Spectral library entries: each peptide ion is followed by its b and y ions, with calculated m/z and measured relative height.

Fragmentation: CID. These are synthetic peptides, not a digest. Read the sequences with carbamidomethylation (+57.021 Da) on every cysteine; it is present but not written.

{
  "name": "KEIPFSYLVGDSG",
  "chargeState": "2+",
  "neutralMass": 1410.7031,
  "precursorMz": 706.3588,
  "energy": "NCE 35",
  "masses": [258.145,335.120,371.229,434.188,539.303,547.272,615.350,625.327,668.843,797.368,865.445,944.436,978.529,1041.489,1077.598,1134.619,1154.573,1249.646,1283.615],
  "heights": [0.05,0.08,0.57,0.19,0.05,0.24,0.32,0.22,0.65,0.16,0.35,0.05,0.38,1.00,0.76,0.05,0.03,0.11,0.03],
  "ann": ["b2+","y4+","b3+","y5+","b9++","y6+","b5+","b11++","b12++","y8+","b7+","y9+","b8+","y10+","b9+","b10+","y11+","b11+","y12+"]
}

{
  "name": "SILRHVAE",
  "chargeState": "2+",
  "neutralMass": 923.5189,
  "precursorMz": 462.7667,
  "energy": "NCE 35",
  "masses": [148.060,201.123,219.098,304.187,318.166,353.722,362.709,389.240,419.251,455.225,470.309,607.367,611.326,706.436,724.410,777.473],
  "heights": [0.06,0.08,0.16,0.06,0.03,0.44,0.15,1.00,0.02,0.03,0.05,0.31,0.08,0.31,0.25,0.05],
  "ann": ["y1+","b2+","y2+","b5++","y3+","b6++","y6++","b7++","y7++","y4+","b4+","b5+","y5+","b6+","y6+","b7+"]
}

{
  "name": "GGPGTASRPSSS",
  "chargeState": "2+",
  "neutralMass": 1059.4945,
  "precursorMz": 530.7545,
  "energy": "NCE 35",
  "masses": [212.103,269.124,370.172,377.167,441.209,473.733,478.233,502.244,620.300,684.342,691.337,792.385,849.406],
  "heights": [0.01,0.05,0.14,0.10,0.18,1.00,0.05,0.02,0.58,0.16,0.52,0.11,0.04],
  "ann": ["b3+","b4+","b5+","y4+","b6+","y10++","b11++","y11++","y6+","b8+","y7+","y8+","y9+"]
}